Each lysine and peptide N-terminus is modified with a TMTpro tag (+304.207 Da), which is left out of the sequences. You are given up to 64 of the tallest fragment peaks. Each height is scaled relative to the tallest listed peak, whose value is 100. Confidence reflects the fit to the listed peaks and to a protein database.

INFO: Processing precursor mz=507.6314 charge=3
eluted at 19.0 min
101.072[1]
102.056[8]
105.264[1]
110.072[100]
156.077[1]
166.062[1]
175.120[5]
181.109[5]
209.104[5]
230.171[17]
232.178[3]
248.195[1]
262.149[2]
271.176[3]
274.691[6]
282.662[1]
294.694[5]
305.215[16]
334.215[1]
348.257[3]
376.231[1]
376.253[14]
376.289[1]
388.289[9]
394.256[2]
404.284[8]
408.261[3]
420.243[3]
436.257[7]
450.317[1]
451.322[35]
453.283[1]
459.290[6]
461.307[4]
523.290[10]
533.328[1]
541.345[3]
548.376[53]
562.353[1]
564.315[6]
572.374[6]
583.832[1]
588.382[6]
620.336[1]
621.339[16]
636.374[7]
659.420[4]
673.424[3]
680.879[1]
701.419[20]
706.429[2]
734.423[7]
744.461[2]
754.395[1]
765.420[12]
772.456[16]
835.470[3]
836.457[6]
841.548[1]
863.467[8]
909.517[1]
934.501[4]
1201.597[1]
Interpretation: AM[Oxidation]LEAHPK (prob. 99%)
Calculated mass: 1519.8678 Da
Explained intensity: 69%
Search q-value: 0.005
Protein's organism: Mus musculus
Precursor neutral mass: 1519.872 Da
Peak annotations:
101.072[1] <?>
102.056[8] <Imm-E>
105.264[1] <?>
110.072[100] <Imm-H>
156.077[1] <?>
166.062[1] <?>
175.120[5] <?>
181.109[5] <internal AH-CO>
209.104[5] <internal AH>
230.171[17] <?>
232.178[3] <?>
248.195[1] <?>
262.149[2] <?>
271.176[3] <?>
274.691[6] <y2(2+)>
282.662[1] <?>
294.694[5] <?>
305.215[16] <whole tag>
334.215[1] <?>
348.257[3] <a1>
376.231[1] <?>
376.253[14] <b1>
376.289[1] <?>
388.289[9] <?>
394.256[2] <?>
404.284[8] <?>
408.261[3] <?>
420.243[3] <?>
436.257[7] <?>
450.317[1] <?>
451.322[35] <y1>
453.283[1] <?>
459.290[6] <b2-CH4SO>
461.307[4] <?>
523.290[10] <b2>
533.328[1] <?>
541.345[3] <?>
548.376[53] <y2>
562.353[1] <?>
564.315[6] <y7-H2O(2+)>
572.374[6] <b3-CH4SO>
583.832[1] <?>
588.382[6] <?>
620.336[1] <?>
621.339[16] <?>
636.374[7] <b3>
659.420[4] <?>
673.424[3] <?>
680.879[1] <?>
701.419[20] <b4-CH4SO>
706.429[2] <?>
734.423[7] <?>
744.461[2] <?>
754.395[1] <?>
765.420[12] <b4>
772.456[16] <b5-CH4SO>
835.470[3] <?>
836.457[6] <b5>
841.548[1] <?>
863.467[8] <?>
909.517[1] <b6-CH4SO>
934.501[4] <?>
1201.597[1] <?>

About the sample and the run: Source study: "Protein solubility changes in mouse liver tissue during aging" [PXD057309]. Organism of origin: Mus musculus. Sample details: run type: fraction series; material: liver; fraction: 48. Cleavage enzyme: trypsin. MS/MS on Orbitrap Exploris 480, fragmentation by HCD.